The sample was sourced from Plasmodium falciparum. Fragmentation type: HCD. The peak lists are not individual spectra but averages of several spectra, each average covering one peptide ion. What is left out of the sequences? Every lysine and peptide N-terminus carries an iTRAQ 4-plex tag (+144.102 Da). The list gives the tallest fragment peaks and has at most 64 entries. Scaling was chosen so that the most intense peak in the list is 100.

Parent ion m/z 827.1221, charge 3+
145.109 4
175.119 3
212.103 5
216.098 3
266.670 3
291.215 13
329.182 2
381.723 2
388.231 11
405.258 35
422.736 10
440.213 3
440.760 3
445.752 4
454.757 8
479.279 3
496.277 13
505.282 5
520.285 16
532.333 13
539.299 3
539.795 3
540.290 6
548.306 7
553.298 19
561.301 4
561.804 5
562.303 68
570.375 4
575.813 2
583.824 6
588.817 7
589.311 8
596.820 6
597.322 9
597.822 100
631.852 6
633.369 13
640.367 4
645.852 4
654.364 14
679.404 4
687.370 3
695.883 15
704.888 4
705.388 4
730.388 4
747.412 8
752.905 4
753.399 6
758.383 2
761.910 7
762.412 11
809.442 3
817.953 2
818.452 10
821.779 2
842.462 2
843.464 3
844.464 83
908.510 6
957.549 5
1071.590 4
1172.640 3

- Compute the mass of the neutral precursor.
  Subtract 1.00728 from the m/z and multiply the result by 3: 2478.344 Da.

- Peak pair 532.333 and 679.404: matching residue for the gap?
  For a gap of 147.071, the match is phenylalanine (F), with residue mass 147.068.

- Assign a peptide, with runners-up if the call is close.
  1. KDFTQTNALTNLPNLDNK 0.99

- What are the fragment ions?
  597.822 -> b8++ | 844.464 -> y6 | 562.303 -> b7++ | 405.258 -> y2 | 553.298 -> b7-H2O++ | 520.285 -> y3 | 695.883 -> b10-H2O++ | 654.364 -> b9++ | 496.277 -> b6-H2O++ | 633.369 -> y4 | 532.333 -> b2 | 291.215 -> y1 | 388.231 -> y2-NH3 | 762.412 -> b11++ isotope | 422.736 -> y6++ | 818.452 -> b12++ | 454.757 -> b5++ | 589.311 -> b8-NH3++ | 747.412 -> y5 | 761.910 -> b11++ | 588.817 -> b8-H2O++ | 753.399 -> b11-NH3++ | 908.510 -> b5 | 505.282 -> b6++ | 957.549 -> y7 | 212.103 -> int. PN | 145.109 -> tag ion | 1071.590 -> y8 | 752.905 -> b11-H2O++ | 679.404 -> b3 | 730.388 -> y5-NH3 | 445.752 -> b5-H2O++ | 705.388 -> b10++ isotope | 645.852 -> b9-NH3++ | 704.888 -> b10++ | 1172.640 -> y9 | 216.098 -> int. TN | 479.279 -> y7++ | 440.213 -> int. PNLD | 809.442 -> b12-H2O++ | 266.670 -> b2++ | 381.723 -> b4-H2O++ | 329.182 -> int. LTN

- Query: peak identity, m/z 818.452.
  Ion b12++ is the peak at m/z 818.452: the first 12 residues (KDFTQTNALTNL), charge 2+.

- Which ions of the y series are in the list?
  y1, y2, y3, y4, y5, y6, y7, y8 and y9.